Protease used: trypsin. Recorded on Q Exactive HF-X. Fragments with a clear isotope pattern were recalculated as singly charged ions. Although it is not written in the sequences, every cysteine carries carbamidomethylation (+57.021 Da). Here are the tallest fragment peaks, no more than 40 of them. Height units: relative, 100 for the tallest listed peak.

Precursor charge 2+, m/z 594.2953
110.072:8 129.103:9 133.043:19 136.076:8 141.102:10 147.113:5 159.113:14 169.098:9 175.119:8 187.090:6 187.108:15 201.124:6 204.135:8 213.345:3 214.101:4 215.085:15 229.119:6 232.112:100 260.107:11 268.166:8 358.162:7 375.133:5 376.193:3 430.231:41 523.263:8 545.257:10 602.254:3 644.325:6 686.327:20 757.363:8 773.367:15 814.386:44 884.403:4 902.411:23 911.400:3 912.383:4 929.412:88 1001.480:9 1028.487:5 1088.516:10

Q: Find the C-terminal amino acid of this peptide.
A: Lysine, i.e. K.

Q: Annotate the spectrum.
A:
m/z 129.103: y1-H2O
m/z 147.113: y1
m/z 159.113: a2
m/z 169.098: b2-H2O
m/z 187.108: b2
m/z 204.135: y2
m/z 268.166: b3-H2O
m/z 358.162: int VEE
m/z 430.231: y4
m/z 545.257: y5
m/z 644.325: y6
m/z 773.367: y7
m/z 884.403: y8-H2O
m/z 902.411: y8
m/z 1001.480: y9
m/z 1088.516: y10

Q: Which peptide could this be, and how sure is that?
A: VSVEEVDPEGK
Match probability: 0.99

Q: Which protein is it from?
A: Lamin-A (lmna, P11048), residues 437 to 447 (other genes whose proteins hold it: 2).

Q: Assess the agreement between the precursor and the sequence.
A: Computed m/z 594.2932, giving +3.6 ppm error.

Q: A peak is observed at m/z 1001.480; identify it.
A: The m/z 1001.480 peak is y9, meaning the last 9 residues (VEEVDPEGK), charge 1+.